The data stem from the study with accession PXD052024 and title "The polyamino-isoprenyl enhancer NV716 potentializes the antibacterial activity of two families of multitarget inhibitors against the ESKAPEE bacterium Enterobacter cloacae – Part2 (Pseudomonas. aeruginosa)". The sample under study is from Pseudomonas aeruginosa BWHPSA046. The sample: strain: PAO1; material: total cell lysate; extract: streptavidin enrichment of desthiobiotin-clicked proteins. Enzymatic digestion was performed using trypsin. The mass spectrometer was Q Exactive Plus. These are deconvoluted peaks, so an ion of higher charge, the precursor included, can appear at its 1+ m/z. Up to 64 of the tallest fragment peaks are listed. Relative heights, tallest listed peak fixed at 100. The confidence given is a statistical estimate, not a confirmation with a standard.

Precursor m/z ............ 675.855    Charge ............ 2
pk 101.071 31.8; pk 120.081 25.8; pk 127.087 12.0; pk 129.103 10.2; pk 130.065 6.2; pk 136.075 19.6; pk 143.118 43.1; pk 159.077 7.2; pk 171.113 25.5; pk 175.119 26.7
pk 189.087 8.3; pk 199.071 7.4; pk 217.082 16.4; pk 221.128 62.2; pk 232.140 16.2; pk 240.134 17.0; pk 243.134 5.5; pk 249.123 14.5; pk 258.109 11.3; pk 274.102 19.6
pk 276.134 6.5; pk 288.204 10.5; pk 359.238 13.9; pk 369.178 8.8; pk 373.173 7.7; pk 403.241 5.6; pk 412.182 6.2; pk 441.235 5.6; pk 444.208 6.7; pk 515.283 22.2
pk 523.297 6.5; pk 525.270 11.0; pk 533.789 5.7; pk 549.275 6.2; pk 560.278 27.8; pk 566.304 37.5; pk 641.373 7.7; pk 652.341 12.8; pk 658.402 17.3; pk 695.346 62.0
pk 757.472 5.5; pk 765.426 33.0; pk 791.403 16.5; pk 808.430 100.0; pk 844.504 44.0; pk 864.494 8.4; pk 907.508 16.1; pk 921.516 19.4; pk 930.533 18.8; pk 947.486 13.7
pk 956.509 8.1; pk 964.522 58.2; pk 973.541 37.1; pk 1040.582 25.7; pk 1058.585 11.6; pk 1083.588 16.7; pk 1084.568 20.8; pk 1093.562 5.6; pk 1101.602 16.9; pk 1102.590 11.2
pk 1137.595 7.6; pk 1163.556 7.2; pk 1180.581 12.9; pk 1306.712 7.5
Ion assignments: 175.119: y1, 232.140: y2, 403.241: y3, 566.304: y4, 695.346: y5, 808.430: y6, 964.522: y8, 1093.562: y9, 171.113: b2, 444.208: b5, 549.275: y4-NH3, 791.403: y6-NH3, 947.486: y8-NH3, 240.134: b3-H2O, 369.178: b4-H2O, 525.270: b6-H2O, 143.118: a2, 189.087: int. SE-CO, 199.071: int. SE-H2O, 217.082: int. SE, 243.134: int. LE, 274.102: int. SEG, 373.173: int. SEGV, 136.075: imm. Y
Best candidate: GLSEGVLEYK(carb)GR - 0.90
Modified residues: carbamylation on K10 | Matched intensity: 46% | Protein: Proline--tRNA ligase (proS, Q9I502) | Position in protein: 537-548 | Species: Pseudomonas aeruginosa | Stretches of unproven order: G1-L2